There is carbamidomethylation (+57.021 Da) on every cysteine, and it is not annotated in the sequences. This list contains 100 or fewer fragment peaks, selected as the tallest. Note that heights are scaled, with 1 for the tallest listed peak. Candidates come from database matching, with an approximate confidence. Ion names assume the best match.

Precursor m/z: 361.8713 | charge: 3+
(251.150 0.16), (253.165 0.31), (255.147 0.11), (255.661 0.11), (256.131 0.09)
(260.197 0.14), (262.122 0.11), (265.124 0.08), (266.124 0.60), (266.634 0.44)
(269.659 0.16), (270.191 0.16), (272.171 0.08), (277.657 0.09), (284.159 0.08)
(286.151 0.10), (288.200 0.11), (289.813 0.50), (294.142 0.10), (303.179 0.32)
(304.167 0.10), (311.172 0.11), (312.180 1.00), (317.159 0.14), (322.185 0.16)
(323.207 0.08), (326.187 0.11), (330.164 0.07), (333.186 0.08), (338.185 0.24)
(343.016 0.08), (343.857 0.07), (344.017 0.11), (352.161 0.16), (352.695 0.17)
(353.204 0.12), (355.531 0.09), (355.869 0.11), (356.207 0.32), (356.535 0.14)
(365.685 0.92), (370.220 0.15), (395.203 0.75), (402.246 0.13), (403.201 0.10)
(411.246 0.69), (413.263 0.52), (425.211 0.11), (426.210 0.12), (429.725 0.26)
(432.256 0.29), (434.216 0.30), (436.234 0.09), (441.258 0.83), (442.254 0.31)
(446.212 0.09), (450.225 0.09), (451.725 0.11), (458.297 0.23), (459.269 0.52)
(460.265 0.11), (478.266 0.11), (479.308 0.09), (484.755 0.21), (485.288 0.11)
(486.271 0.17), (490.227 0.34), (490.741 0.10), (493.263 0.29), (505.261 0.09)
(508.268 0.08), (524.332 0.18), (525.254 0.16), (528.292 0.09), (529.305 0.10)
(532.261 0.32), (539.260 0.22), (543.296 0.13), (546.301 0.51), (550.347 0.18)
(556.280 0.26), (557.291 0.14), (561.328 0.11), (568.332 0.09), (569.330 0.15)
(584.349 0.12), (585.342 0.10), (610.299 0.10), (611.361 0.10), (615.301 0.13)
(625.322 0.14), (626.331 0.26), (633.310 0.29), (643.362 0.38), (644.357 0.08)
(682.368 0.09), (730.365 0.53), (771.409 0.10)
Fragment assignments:
  303.179 y2+ +QR
  402.246 y3+ +V
  459.269 y4+ +G
  546.301 y5+ +S
  643.362 y6+ +P
  322.185 y6++
  771.409 y8+ +GA
  370.220 b4+
  441.258 b5+ +A
  269.659 b6++ +P
  682.368 b8+ +SG
  286.151 y2-NH3+
  528.292 y5-H2O+
  626.331 y6-NH3+
  304.167 b7-H2O++
  413.263 a5+
  355.869 p-H2O+++
Interpretation: GRVGAPSGVQR - 99%
Chemical formula: C44H78N18O14
Monoisotopic mass: 1082.5945 Da
Precursor mass error: -2.2 ppm
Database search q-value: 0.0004

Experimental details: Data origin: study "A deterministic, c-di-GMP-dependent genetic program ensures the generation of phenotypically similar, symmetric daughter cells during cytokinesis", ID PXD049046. Source organism: Myxococcus xanthus. Sample details: material: cells; treatment: biotin 100 µM and cephalexin 35 µg/ml; time: 4 h; medium: 1% CTT liquid medium; extract: streptavidin enrichment of biotinylated proteins, on-bead tryptic digest. The peptides come from proteins digested with trypsin. Mass spectrometer: Orbitrap Exploris 480. Fragmentation method: HCD.